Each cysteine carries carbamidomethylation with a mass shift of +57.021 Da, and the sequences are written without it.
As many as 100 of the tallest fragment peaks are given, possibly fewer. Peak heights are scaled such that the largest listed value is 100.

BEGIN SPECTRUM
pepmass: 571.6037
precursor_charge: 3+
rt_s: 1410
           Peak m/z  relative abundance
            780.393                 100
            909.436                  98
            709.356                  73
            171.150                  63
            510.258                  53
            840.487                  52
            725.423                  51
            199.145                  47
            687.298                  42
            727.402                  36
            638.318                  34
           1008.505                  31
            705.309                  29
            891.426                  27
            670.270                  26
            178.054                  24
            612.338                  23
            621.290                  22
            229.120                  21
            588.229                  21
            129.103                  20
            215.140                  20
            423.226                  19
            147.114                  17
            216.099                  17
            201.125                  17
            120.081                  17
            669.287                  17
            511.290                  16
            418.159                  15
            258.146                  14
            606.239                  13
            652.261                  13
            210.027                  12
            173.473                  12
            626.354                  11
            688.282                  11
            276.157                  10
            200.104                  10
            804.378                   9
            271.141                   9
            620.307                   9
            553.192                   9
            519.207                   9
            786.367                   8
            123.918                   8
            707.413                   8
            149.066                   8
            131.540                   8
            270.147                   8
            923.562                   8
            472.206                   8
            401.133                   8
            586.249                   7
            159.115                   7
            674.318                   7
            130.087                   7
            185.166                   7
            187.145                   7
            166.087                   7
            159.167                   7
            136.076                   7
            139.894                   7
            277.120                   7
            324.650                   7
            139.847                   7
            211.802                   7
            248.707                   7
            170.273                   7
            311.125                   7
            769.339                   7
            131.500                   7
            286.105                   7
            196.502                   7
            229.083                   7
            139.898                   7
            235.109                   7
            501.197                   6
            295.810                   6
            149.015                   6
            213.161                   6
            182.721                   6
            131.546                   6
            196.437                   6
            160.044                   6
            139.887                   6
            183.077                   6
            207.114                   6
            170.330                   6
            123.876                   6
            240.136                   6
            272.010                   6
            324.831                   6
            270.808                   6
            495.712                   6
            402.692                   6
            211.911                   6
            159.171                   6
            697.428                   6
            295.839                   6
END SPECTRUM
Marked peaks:
  147.114 y1
  276.157 y2
  423.226 y3
  510.258 y4
  638.318 y5
  709.356 y6
  780.393 y7
  909.436 y8
  1008.505 y9
  216.099 b2
  418.159 b4
  519.207 b5
  606.239 b6
  705.309 b7
  804.378 b8
  129.103 y1-H2O
  130.087 y1-NH3
  258.146 y2-H2O
  620.307 y5-H2O
  621.290 y5-NH3
  891.426 y8-H2O
  286.105 b3-NH3
  401.133 b4-NH3
  501.197 b5-H2O
  588.229 b6-H2O
  687.298 b7-H2O
  688.282 b7-NH3
  786.367 b8-H2O
  171.150 VV-CO internal
  199.145 VV internal
  200.104 AQ internal
  201.125 VE-CO internal
  207.114 SF-CO internal
  229.120 VE internal
  235.109 SF internal
  271.141 AAQ internal
  277.120 FE internal
  120.081 imm(F)
Possible peptides:
1. TNSDTSVVEAAQSFEK (prob. 99%)
Modified residues: none | Elemental formula: C71H113N19O30 | Calculated mass: 1711.7901 Da | Error: -0.5 ppm | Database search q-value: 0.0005 | From protein: Probable periplasmic serine endoprotease DegP-like (degP, Q1Q2D9) | Position in protein: 38-53 | Neutral mass: 1711.789 Da | Residues the ladder does not order: T1-N2, S3-D4

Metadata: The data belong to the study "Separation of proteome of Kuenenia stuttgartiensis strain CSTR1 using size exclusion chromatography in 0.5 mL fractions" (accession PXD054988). Sample from Candidatus Kuenenia stuttgartensis. Conditions of this sample: run type: fraction series; strain: CSTR1; material: cell extract; extract: size exclusion fraction F17 (0.5 mL); fraction: F17. Proteins were digested with trypsin. Mass spectrometer Orbitrap Fusion, fragmentation HCD.